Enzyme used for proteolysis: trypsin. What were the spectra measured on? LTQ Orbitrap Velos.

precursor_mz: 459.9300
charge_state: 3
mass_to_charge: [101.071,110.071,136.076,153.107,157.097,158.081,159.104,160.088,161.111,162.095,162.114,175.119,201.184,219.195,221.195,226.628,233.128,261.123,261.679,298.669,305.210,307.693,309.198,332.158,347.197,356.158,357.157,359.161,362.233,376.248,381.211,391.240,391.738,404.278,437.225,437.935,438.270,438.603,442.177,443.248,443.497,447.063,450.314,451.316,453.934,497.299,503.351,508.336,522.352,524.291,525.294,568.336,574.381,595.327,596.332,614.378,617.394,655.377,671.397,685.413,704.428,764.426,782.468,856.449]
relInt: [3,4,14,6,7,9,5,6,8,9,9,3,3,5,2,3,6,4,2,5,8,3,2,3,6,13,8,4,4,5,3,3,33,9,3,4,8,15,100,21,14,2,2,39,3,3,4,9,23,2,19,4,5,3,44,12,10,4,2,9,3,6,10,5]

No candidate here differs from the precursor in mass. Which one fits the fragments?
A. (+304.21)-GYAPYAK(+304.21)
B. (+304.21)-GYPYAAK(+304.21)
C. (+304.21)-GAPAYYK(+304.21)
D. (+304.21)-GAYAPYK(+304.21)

Option A. b and y ions with a match: 10 for A, 6 for B, 5 for C and 8 for D.

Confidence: fairly high, 90%
Annotation:
136.076 imm. Y
261.679 y2++
305.210 intact tag
332.158 int(YAP)
362.233 b1+
391.738 y4++
451.316 y1+
453.934 p-H2O+++
497.299 a2+
522.352 y2+
525.294 b2+
568.336 a3+
596.332 b3+
685.413 y3+
782.468 y4+
856.449 b5+